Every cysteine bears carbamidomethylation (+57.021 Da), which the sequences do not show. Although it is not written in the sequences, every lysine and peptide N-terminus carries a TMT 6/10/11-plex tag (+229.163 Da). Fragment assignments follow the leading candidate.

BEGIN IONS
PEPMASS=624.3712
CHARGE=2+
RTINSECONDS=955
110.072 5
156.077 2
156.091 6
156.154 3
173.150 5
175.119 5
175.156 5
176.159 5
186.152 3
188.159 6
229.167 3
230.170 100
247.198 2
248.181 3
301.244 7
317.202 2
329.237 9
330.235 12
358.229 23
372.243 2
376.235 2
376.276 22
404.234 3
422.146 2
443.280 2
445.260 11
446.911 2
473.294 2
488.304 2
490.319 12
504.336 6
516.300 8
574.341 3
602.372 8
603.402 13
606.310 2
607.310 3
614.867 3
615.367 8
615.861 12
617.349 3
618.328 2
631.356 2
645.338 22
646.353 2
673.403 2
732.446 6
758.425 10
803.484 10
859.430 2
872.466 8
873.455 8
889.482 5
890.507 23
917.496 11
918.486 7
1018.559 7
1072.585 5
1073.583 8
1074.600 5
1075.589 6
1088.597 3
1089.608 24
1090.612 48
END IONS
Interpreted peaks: 230.170: intact tag, 330.235: a1, 358.229: b1, 376.276: y1, 445.260: b2, 473.294: y2-NH3, 488.304: a3, 490.319: y2, 516.300: b3, 603.402: y3, 615.367: prec-H2O++, 615.861: prec-NH3++, 617.349: a4, 645.338: b4, 732.446: y4, 758.425: b5, 803.484: y5, 872.466: b6, 890.507: y6
Peptide: QSAELNK
P(correct): 0.99
Modified residues: only the fixed ones
Calculated mass: 1246.7287 Da
Precursor error: -0.7 ppm
Bonds covered: 6 of 6
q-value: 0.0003
Protein match: Kinectin (KTN1, Q86UP2)
Order not shown by the fragments: none

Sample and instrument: Sample species: Homo sapiens. Recorded for this sample: run type: fraction series; material: synovial tissue; mixed groups: rheumatoid arthritis pools and osteoarthritis pools; extract: high pH reversed-phase peptide fraction. Digest: trypsin. The mass spectrometer used was Q Exactive, with HCD as the fragmentation method.